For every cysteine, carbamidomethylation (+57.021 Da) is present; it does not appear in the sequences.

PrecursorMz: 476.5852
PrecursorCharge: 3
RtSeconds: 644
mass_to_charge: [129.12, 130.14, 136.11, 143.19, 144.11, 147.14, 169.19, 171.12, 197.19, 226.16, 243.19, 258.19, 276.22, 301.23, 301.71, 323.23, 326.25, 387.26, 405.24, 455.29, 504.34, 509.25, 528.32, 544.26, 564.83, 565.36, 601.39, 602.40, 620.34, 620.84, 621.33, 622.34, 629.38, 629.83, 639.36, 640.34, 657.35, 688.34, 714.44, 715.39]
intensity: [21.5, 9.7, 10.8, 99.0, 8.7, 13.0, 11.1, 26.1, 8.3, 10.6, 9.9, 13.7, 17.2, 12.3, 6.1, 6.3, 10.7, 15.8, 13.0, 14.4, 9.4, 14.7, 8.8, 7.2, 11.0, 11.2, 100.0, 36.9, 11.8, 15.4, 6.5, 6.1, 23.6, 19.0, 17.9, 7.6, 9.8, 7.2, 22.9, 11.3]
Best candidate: GLEGDNKIPVEEK
ID confidence: high, 99%
Also possible: none
Calculated mass: 1426.7304 Da
Share of listed intensity explained: 62%
Bonds covered: 7 of 12
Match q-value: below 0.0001
Protein: DNA helicase (Nmar_0242, A9A310)
Species: Nitrosopumilus maritimus
Measured neutral mass: 1426.734 Da
Explained peaks:
  147.14 y1
  276.22 y2
  405.24 y3
  504.34 y4
  601.39 y5
  301.23 y5^2+
  564.83 y10^2+
  629.38 y11^2+
  171.12 b2
  129.12 y1-H2O
  258.19 y2-H2O
  387.26 y3-H2O
  143.19 a2
  714.44 y6 or b7
  602.40 y5 M+1

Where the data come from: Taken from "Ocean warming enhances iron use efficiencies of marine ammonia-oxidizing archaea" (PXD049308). Organism: Nitrosopumilus maritimus SCM1. Sample conditions: strain: SCM1; material: whole cells; medium: trace metal clean medium with 1 mM ammonia. Digestion: trypsin. Measured on Orbitrap Fusion. Expect fragment mass errors of up to 0.5 m/z.